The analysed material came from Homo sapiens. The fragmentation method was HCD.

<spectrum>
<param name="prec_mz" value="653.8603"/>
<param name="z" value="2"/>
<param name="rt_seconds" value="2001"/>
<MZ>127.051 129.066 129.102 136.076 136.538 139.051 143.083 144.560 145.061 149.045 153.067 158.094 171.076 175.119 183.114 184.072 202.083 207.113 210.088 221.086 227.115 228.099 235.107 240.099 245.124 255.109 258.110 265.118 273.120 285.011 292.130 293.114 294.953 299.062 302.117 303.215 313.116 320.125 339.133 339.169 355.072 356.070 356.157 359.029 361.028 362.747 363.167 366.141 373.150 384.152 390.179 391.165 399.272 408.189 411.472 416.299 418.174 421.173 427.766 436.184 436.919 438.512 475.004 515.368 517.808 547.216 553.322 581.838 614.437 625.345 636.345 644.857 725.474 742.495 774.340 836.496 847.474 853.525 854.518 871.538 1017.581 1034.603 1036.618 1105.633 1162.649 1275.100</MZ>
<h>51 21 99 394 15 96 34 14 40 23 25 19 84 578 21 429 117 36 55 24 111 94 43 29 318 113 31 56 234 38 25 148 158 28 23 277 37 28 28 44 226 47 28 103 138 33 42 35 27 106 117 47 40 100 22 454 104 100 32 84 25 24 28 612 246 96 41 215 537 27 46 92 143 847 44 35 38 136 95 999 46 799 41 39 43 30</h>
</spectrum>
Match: GSGAYEQVVIKR
Probability: 99%
Elemental formula: C57H95N17O18
Error: +1.5 ppm
Intensity explained: 79%
Backbone bonds with an ion: 11 of 11
Source protein: EEIG family member 2 (EEIG2, Q5T8I3)
Residues: 349-360
Protein's organism: Homo sapiens
Observed mass: 1305.706 Da
Interpreted peaks:
| m/z | ion |
|---|---|
| 127.051 | b2-H2O |
| 129.066 | int(GA) |
| 136.076 | imm Y |
| 145.061 | b2 |
| 158.094 | y1-NH3 |
| 175.119 | y1 |
| 184.072 | b3-H2O |
| 202.083 | b3 |
| 207.113 | int(AY-CO) |
| 235.107 | int(AY) |
| 240.099 | int(EQ-H2O) |
| 245.124 | a4 |
| 255.109 | b4-H2O |
| 258.110 | int(EQ) |
| 265.118 | int(YE-CO) |
| 273.120 | b4 |
| 292.130 | int(GAY) |
| 293.114 | int(YE) |
| 303.215 | y2 |
| 399.272 | y3-NH3 |
| 408.189 | a5 |
| 416.299 | y3 |
| 418.174 | b5-H2O |
| 421.173 | int(YEQ) |
| 436.184 | b5 |
| 515.368 | y4 |
| 517.808 | y8^2+ |
| 547.216 | b6-H2O |
| 553.322 | y9^2+ |
| 581.838 | y10^2+ |
| 614.437 | y5 |
| 625.345 | y11^2+ |
| 644.857 | precursor-H2O^2+ |
| 725.474 | y6-NH3 |
| 742.495 | y6 |
| 774.340 | b8-H2O |
| 853.525 | y7-H2O |
| 854.518 | y7-NH3 |
| 871.538 | y7 |
| 1017.581 | y8-NH3 |
| 1034.603 | y8 |
| 1105.633 | y9 |